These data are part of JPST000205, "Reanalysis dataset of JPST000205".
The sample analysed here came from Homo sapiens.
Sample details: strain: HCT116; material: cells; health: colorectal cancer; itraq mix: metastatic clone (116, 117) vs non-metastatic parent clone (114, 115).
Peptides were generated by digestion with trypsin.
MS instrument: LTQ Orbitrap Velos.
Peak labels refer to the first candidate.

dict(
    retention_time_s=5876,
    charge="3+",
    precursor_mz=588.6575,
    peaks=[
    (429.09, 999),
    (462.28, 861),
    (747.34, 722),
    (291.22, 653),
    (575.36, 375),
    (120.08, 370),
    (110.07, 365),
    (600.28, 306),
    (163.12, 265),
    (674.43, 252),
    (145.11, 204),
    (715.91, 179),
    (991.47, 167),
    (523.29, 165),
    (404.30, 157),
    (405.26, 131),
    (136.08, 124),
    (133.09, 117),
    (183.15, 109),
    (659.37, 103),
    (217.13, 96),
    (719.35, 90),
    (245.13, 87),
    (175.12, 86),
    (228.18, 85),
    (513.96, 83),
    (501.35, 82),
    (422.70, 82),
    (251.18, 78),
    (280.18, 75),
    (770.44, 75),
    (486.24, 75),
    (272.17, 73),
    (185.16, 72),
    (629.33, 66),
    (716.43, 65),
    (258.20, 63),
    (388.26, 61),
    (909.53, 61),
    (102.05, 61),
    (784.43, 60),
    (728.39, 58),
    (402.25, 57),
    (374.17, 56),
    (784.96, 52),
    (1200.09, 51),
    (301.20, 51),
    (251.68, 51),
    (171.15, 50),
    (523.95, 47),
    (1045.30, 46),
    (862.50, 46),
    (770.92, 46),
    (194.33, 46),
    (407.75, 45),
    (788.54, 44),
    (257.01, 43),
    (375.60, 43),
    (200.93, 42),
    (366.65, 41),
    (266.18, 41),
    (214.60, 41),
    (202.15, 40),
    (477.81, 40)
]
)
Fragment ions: imm(E) 102.05 | imm(F) 120.08 | tag ion 145.11 | internal-FP-CO 217.13 | internal-FP 245.13 | y1 291.22 | y2 405.26 | y3 462.28 | y4 575.36 | b4 600.28 | y5 674.43 | a5 719.35 | b5 747.34 | b7 991.47
Rank 1: (itraq4)-DPENFPFVVLGNK(itraq4)
Conf.: confident, 99%
PTMs: an iTRAQ 4-plex tag on the N-terminus and an iTRAQ 4-plex tag on K13
Molecular formula: C77[13C]6H126N18[15N]2O22
Theoretical neutral mass: 1762.9498 Da
Error: +0.5 ppm
Matched intensity: 47%
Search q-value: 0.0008
Protein: Ras-related protein Rab-7a (RAB7A, P51149)
Protein's organism: Homo sapiens
Observed mass: 1762.951 Da
Order taken from the database: D1-N4, P6-F7